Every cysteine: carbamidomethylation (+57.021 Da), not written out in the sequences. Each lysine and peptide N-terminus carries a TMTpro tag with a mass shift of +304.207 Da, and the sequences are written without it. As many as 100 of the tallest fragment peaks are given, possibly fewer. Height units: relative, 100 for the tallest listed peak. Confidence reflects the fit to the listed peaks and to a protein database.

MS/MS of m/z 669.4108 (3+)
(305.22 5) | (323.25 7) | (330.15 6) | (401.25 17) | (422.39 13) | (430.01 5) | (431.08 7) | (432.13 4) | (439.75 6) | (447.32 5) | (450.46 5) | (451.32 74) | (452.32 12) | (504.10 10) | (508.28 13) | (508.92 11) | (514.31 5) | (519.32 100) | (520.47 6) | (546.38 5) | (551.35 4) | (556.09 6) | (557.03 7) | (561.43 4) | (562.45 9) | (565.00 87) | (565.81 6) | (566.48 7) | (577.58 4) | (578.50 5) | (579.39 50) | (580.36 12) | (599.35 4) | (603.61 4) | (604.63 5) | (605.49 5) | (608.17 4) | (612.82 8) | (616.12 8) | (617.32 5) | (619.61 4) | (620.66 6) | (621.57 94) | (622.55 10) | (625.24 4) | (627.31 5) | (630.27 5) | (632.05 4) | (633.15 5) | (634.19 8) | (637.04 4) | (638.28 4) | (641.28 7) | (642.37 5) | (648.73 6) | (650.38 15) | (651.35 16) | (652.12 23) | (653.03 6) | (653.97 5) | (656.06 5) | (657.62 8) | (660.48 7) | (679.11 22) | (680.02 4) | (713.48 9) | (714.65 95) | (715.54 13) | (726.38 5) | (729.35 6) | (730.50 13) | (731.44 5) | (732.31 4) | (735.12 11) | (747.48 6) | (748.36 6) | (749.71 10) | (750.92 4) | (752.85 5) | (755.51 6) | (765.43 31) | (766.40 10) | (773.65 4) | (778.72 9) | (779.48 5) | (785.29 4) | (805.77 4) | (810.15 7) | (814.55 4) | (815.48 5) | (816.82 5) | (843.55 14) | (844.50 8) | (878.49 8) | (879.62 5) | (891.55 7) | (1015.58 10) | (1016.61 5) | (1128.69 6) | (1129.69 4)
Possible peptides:
- LQALLGDLLDAQK, 99%
Chemical formula: C78[13C]14H158N18[15N]4O26
Calculated mass: 2005.2069 Da
From protein: ATP-binding cassette sub-family A member 2 (ABCA2, Q9BZC7)
Position in protein: 319-331
Species: Homo sapiens
Matched peaks: 422.39 is b5++; 451.32 is y1+; 452.32 is y1+ isotope; 508.28 is b7++; 546.38 is b2+; 565.00 is b8++; 579.39 is y2+; 580.36 is y2+ isotope; 599.35 is b3-H2O+; 621.57 is b9++; 650.38 is y3+; 679.11 is b10++; 713.48 is b4-NH3+; 714.65 is b11++; 730.50 is b4+; 731.44 is b4+ isotope; 765.43 is y4+; 766.40 is y4+ isotope; 778.72 is b12++; 843.55 is b5+; 844.50 is b5+ isotope; 878.49 is y5+; 879.62 is y5+ isotope; 1015.58 is b7+; 1016.61 is b7+ isotope; 1128.69 is b8+; 1129.69 is b8+ isotope

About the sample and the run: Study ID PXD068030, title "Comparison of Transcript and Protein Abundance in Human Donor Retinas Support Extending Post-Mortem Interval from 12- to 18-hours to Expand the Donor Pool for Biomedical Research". Sampled organism(s): Homo sapiens. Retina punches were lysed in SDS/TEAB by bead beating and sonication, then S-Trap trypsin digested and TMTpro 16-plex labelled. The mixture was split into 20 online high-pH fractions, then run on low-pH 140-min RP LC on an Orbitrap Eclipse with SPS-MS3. Recorded for this sample: material: retina (macular punch inferior to fovea); mixed in multiplex: post-mortem interval 12 h and 18 h, 7 donors; fraction: high pH fraction 35% acetonitrile. For digestion, trypsin was used. Acquired on Orbitrap Eclipse with CID. MS2 resolution: low (0.5 m/z tolerance).